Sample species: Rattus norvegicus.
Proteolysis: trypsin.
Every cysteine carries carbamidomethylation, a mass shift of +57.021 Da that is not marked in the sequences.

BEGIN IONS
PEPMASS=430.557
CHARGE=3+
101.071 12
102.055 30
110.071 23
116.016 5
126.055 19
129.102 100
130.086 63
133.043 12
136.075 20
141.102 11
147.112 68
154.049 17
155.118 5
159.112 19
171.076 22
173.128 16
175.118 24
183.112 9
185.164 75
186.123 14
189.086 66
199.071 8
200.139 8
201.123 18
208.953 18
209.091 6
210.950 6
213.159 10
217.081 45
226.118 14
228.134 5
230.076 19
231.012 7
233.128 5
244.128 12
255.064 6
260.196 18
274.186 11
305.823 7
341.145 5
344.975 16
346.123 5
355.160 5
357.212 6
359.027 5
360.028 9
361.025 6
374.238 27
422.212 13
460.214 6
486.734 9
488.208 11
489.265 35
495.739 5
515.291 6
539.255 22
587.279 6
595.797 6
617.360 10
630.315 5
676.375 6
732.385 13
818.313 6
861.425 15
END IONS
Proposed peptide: VLSEEDKN[Deamidated]NIK
Reliability: 95%
Could also be: n/a
Modified residues: deamidation on N8
Elemental formula: C54H92N14O22
Monoisotopic mass: 1288.6511 Da
Bond coverage: 10 of 10
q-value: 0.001
Protein's organism: Rattus norvegicus
Order not shown by the fragments: none
Assigned peaks: 147.112: y1+ | 260.196: y2+ | 374.238: y3+ | 489.265: y4+ | 617.360: y5+ | 732.385: y6+ | 861.425: y7+ | 495.739: y8++ | 539.255: y9++ | 595.797: y10++ | 213.159: b2+ | 129.102: y1-H2O+ | 130.086: y1-NH3+ | 357.212: y3-NH3+ | 422.212: y7-H2O++ | 486.734: y8-H2O++ | 587.279: y10-NH3++ | 185.164: a2+ | 346.123: internal SEE | 102.055: immonium E